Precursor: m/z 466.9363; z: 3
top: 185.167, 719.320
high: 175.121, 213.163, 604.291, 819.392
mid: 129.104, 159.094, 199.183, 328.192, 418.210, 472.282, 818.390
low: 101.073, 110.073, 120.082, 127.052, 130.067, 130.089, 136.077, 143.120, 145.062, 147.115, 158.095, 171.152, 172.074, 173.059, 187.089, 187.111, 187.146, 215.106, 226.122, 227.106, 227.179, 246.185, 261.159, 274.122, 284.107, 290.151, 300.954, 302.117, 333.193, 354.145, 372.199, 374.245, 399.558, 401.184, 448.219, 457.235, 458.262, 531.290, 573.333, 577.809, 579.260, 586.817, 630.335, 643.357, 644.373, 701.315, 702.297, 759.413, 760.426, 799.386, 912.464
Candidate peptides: {"LLQEHQYLINK": 0.90}
PTMs: none
Calculated monoisotopic mass: 1397.7667 Da
Precursor mass error: +14.5 ppm
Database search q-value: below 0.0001
Protein match: ABC transporter ATP-binding protein (KIJ12_05870, A0A9Q3XVJ9)
Organism: Leuconostoc gasicomitatum
Order not fixed by the main ion series: Q3-E4, H5-Y7
Ion assignments: y1-18 at 129.104 | a2 at 199.183 | y1 at 147.115 | y2 at 261.159 | immonium Q at 101.073 | y1-17 at 130.089 | y10^2 at 643.357 | y9-18^2 at 577.809 | immonium H at 110.073 | y7^2 at 458.262 | immonium Y at 136.077 | y9^2 at 586.817 | b2 at 227.179 | y3 at 374.245 | b7 at 912.464
Probably co-isolated: LVDWQDR/2 at m/z 466.24, with y1 at 175.121 | b2 at 213.163 | y2 at 290.151 | b3 at 328.192 | y3 at 418.210 | y4 at 604.291 | y5 at 719.320 | y6 at 818.390

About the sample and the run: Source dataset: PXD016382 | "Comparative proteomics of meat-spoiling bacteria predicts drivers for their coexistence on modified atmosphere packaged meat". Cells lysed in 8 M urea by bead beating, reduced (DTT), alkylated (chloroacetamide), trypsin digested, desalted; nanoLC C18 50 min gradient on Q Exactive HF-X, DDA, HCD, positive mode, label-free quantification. Sample conditions: material: bacterial cells; medium: meat simulation medium; time: exponential growth phase. The protease used was trypsin. The peptide ions were fragmented by HCD; the mass spectrometer was Q Exactive HF-X.